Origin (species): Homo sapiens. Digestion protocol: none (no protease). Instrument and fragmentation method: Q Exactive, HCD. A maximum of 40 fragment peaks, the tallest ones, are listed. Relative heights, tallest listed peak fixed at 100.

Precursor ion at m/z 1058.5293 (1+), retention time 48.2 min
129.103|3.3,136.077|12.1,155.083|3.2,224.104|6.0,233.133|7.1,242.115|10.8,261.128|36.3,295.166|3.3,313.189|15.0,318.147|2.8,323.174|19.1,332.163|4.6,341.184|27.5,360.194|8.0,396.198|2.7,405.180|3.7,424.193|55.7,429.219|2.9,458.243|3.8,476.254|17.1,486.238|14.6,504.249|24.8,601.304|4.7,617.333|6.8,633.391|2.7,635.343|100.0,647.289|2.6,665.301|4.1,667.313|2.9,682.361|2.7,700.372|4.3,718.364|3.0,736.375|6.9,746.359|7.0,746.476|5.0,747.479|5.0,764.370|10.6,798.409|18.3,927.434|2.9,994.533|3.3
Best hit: M(ox)LYPGSVYL
Probability: 99%
Mods: oxidation on M1
Chemical formula: C50H75N9O14S
Matched intensity: 79%
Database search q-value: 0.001
From protein: Phosphatidylserine lipase ABHD16A (ABHD16A, O95870)
Taxon: Homo sapiens
Measured neutral mass: 1057.522 Da
Identified fragments: immonium Y at 136.077 | internal PG at 155.083 | internal PGS-H2O at 224.104 | a2 at 233.133 | internal PGS at 242.115 | b2 at 261.128 | y2 at 295.166 | internal YPG at 318.147 | internal PGSV at 341.184 | b3-CH4SO at 360.194 | a3 at 396.198 | internal YPGS at 405.180 | b3 at 424.193 | internal PGSVY at 504.249 | b6-CH4SO at 601.304 | y6-H2O at 617.333 | y6 at 635.343 | b6-H2O at 647.289 | b6 at 665.301 | b7-CH4SO at 700.372 | a7 at 736.375 | b7-H2O at 746.359 | b7 at 764.370 | y7 at 798.409 | b8 at 927.434 | prec-CH4SO at 994.533